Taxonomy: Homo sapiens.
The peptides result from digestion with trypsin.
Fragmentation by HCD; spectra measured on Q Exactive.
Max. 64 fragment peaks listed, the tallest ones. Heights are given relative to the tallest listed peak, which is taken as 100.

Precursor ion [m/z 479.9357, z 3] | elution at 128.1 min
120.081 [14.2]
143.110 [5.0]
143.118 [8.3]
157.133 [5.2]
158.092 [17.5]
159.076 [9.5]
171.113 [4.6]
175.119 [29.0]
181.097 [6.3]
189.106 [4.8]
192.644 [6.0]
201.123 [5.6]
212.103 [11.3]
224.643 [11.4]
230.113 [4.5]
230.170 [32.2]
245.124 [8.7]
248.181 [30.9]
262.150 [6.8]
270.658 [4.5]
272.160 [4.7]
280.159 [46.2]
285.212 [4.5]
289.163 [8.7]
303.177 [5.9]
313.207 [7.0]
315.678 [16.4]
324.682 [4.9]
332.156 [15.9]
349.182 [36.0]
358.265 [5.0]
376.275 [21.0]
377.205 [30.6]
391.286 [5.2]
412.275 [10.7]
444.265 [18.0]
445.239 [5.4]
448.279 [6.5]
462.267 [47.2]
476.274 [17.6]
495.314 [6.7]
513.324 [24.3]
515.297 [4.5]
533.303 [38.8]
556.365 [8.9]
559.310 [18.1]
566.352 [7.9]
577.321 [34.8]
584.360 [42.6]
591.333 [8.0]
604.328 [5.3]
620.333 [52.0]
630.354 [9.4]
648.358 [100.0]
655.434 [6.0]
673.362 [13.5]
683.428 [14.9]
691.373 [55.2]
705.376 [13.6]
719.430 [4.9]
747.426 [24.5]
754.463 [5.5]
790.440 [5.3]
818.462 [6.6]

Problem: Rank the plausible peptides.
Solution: (tmt)-M(ox)VTAVASALSSR 0.99

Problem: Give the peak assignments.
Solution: {"b4": 648.358, "y7": 691.373, "y6": 620.333, "y4": 462.267, "b4-CH4SO": 584.360, "y5": 533.303, "y3": 349.182, "b3": 577.321, "cleaved tag": 230.170, "b1": 377.205, "y1": 175.119, "b5": 747.426, "b3-CH4SO": 513.324, "b3-H2O": 559.310, "b2": 476.274, "y1-NH3": 158.092, "y3-NH3": 332.156, "b5-CH4SO": 683.428, "y7-H2O": 673.362, "internal ASA-H2O": 212.103, "b2-CH4SO": 412.275, "internal AS": 159.076, "b4-H2O": 630.354, "y2-NH3": 245.124, "internal AV-CO": 143.118, "y2": 262.150, "b6": 818.462, "a2": 448.279, "internal VT": 201.123, "b6-CH4SO": 754.463, "y4-NH3": 445.239, "y8": 790.440, "a5": 719.430, "internal VTA": 272.160, "internal AV": 171.113, "y5-H2O": 515.297, "internal ASA": 230.113}

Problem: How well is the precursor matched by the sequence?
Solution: Against the calculated m/z of 479.9359, the error is -0.5 ppm.

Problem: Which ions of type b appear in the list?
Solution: b1, b2, b3, b4, b5 and b6.

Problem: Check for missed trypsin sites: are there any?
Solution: It has none.

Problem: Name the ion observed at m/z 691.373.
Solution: The signal at m/z 691.373 is annotated y7: the last 7 residues (ASALSSR), charge 1+.